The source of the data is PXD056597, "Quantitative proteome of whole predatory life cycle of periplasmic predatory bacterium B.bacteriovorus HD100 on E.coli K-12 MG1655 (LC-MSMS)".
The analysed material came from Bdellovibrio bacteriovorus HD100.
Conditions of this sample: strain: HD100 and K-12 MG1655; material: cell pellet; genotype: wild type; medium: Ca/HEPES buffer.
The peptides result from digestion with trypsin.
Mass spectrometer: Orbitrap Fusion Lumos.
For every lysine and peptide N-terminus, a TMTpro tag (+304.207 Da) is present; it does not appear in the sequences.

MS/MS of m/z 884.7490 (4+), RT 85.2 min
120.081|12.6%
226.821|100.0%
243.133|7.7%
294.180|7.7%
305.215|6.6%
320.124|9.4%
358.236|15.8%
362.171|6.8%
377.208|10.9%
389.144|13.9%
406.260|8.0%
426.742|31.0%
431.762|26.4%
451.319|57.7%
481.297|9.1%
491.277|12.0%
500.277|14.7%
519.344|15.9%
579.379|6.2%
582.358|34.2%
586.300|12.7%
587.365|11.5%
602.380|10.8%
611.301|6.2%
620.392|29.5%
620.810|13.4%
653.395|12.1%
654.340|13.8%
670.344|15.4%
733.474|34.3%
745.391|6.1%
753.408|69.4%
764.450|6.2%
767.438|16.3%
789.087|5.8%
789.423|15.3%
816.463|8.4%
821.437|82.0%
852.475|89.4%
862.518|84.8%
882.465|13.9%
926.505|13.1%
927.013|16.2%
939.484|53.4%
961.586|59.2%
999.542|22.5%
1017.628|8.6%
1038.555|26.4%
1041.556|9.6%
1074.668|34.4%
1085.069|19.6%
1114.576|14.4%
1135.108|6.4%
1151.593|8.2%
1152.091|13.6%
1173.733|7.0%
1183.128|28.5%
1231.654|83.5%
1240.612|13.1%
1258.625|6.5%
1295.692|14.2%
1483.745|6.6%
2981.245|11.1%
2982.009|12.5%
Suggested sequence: TITLEVLPPVSTEGYTIEDRPVLQEK
P(correct): 99%
Runners-up: -
Modifications: only the fixed ones
Precursor error: -0.4 ppm
Matched intensity: 46%
Bonds covered: 15 of 25
Precursor neutral mass: 3534.967 Da
Stretches of unproven order: P9-V10, T12-E13, G14-Y15, T16-D19, P21-E25
Peak assignments:
b5	862.518
y19(2+)	1231.654
y19(3+)	821.437
b6	961.586
y1	451.319
b7	1074.668
b4	733.474
b3	620.392
y18(2+)	1183.128
y16(2+)	1085.069
y13(2+)+i	927.013
b2	519.344
y18(3+)+i	789.423
y13(2+)	926.505
y7(2+)	587.365
b3-18	602.380
y15(2+)	1041.556
y6	1017.628
y11(2+)	816.463
b1	406.260
internal LE	243.133
internal PPV	294.180
y7	1173.733
tag ion	305.215
internal PPVSTE	611.301
y18(3+)	789.087